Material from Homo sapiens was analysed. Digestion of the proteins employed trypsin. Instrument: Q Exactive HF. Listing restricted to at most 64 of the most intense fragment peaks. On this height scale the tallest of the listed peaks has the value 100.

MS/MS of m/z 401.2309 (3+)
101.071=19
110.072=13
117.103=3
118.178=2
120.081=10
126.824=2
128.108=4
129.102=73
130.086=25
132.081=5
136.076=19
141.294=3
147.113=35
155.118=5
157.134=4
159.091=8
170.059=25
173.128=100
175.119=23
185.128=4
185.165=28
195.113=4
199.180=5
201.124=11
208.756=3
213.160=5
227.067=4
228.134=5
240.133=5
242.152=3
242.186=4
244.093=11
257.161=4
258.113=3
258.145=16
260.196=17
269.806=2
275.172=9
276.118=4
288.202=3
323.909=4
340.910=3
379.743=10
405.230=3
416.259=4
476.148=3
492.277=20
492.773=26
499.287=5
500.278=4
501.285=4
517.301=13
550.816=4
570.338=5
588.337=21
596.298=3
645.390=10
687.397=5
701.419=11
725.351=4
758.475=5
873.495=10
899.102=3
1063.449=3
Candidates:
* TVQDLKQEIK [99%]
Modified residues: none; Molecular formula: C52H92N14O18; Calculated mass: 1200.6714 Da; Precursor error: -0.4 ppm; Bond coverage: 8 of 9; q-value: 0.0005; Protein match: Kinectin (KTN1, Q86UP2); Location: 830-839; Taxon: Homo sapiens; Observed mass: 1200.671 Da; Residues the ladder does not order: Q7-E8
Matched peaks: a2 = 173.128, y1-H2O = 129.102, y1 = 147.113, y8-NH3++ = 492.773, y1-NH3 = 130.086, y8-H2O++ = 492.277, immonium Q = 101.071, y2 = 260.196, y4 = 517.301, internal-QD = 244.093, b2 = 201.124, y5 = 645.390, y7 = 873.495, y6++ = 379.743, y4-H2O = 499.287, y6 = 758.475, internal-VQ = 228.134, internal-KQ = 257.161, y4-NH3 = 500.278, y8++ = 501.285, y2-H2O = 242.186, y9++ = 550.816